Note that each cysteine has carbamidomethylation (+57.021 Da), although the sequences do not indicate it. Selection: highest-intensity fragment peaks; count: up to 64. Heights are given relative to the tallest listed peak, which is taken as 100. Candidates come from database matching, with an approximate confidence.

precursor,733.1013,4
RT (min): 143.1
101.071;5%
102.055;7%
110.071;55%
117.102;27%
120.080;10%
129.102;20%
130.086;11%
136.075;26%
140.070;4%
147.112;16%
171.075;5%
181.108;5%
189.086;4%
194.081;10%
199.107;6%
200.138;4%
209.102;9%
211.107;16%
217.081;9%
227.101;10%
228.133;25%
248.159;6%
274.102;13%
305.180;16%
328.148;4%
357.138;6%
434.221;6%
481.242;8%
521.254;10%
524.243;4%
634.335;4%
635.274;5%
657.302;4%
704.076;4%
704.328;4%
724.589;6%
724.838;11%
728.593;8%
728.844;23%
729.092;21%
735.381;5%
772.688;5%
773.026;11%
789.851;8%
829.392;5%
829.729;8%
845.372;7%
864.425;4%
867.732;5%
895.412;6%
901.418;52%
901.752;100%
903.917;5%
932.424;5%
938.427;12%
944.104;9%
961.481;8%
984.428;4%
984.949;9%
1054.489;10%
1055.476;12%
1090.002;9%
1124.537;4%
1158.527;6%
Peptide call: VQTDGIHANDEIRPGSDYPETLSEGTK
Assignment confidence: 0.99
Other contenders: none close
PTMs: none; Formula: C123H193N35O48; Calculated mass: 2928.3737 Da; Explained intensity: 80%; Backbone bonds with an ion: 17 of 26; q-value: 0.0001; Protein: ATP-dependent RNA helicase (Bm6864, A0A0K0JPY6); Organism: Brugia malayi; Order not shown by the fragments: G5-I6, N9-D17
Ion assignments: 147.112 -> y1; 248.159 -> y2; 305.180 -> y3; 434.221 -> y4; 521.254 -> y5; 634.335 -> y6; 735.381 -> y7; 864.425 -> y8; 961.481 -> y9; 481.242 -> y9²⁺; 1124.537 -> y10; 1054.489 -> y19²⁺; 1090.002 -> y20²⁺; 1158.527 -> y21²⁺; 772.688 -> y21³⁺; 829.392 -> y23³⁺; 867.732 -> y24³⁺; 901.418 -> y25³⁺; 944.104 -> y26³⁺; 228.133 -> b2; 984.949 -> b18²⁺; 129.102 -> y1-H2O; 130.086 -> y1-NH3; 209.102 -> y4-NH3²⁺; 211.107 -> b2-NH3; 200.138 -> a2; 728.593 -> parent-H2O⁴⁺; 728.844 -> parent-NH3⁴⁺; 189.086 -> internal TD-CO; 199.107 -> internal PE-CO; 217.081 -> internal TD; 227.101 -> internal PE; 274.102 -> internal TDG; 328.148 -> internal PET; 357.138 -> internal PGSD; 657.302 -> internal PETLSE; 101.071 -> Imm-Q; 102.055 -> Imm-E; 110.071 -> Imm-H; 136.075 -> Imm-Y; 729.092 -> parent-NH3⁴⁺+i; 773.026 -> y21³⁺+i; 829.729 -> y23³⁺+i; 901.752 -> y25³⁺+i

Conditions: Material from Brugia malayi was analysed. Conditions of this sample: material: whole worms; time: adult male; treatment: PNGase F deglycosylation in 18O water; extract: total tryptic peptides (no enrichment). The protease used was trypsin. Acquisition was done on Q Exactive.